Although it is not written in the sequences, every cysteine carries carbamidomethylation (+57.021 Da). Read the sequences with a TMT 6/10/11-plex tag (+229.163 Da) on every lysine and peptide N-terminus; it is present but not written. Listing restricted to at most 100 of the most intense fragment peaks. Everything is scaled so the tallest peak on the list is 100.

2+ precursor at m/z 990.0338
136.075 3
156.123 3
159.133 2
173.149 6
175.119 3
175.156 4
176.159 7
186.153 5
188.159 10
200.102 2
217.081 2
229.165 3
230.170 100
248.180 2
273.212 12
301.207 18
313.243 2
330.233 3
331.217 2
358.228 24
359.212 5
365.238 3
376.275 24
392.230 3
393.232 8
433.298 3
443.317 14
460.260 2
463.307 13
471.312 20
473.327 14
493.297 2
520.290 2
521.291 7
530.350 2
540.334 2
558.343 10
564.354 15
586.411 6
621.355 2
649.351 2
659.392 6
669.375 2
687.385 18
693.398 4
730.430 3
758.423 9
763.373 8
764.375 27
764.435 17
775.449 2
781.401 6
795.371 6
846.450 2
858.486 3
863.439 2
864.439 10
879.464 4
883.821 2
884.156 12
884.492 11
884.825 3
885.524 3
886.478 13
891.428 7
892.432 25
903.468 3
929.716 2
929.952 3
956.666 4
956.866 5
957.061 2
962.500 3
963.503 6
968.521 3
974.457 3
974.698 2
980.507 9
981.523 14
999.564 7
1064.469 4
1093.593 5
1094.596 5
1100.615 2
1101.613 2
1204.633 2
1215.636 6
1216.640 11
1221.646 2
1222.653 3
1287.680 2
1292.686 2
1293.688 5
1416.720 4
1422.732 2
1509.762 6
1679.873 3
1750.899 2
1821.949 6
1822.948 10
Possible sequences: {"AGISEAQLTDAETSK": "99%"}
Calculated mass: 1978.0624 Da
Mass error: -4.7 ppm
Matched intensity: 54%
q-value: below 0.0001
Organism: Mus musculus
Precursor neutral mass: 1978.053 Da
Residues the ladder does not order: none
Peaks accounted for:
m/z 376.275: y1
m/z 463.307: y2
m/z 564.354: y3
m/z 693.398: y4
m/z 764.435: y5
m/z 879.464: y6
m/z 980.507: y7
m/z 1093.593: y8
m/z 1221.646: y9
m/z 1292.686: y10
m/z 301.207: b1
m/z 358.228: b2
m/z 471.312: b3
m/z 558.343: b4
m/z 687.385: b5
m/z 758.423: b6
m/z 886.478: b7
m/z 999.564: b8
m/z 1100.615: b9
m/z 1215.636: b10
m/z 962.500: y7-H2O
m/z 1204.633: y9-NH3
m/z 540.334: b4-H2O
m/z 669.375: b5-H2O
m/z 273.212: a1
m/z 330.233: a2
m/z 443.317: a3
m/z 530.350: a4
m/z 659.392: a5
m/z 730.430: a6
m/z 858.486: a7
m/z 981.523: p-NH3++
m/z 230.170: whole tag
m/z 1094.596: y8 iso1
m/z 1101.613: b9 iso1

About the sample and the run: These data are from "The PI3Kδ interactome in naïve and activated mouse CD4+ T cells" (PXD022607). The specimen is from Mus musculus. Sample conditions: material: CD4+ T cell blasts; extract: streptavidin affinity purification; mixed: p110δ-AviTag vs control pull-down, unstimulated vs TCR-stimulated. Digestion protease: trypsin. Spectra from Q Exactive Plus, fragmentation method HCD.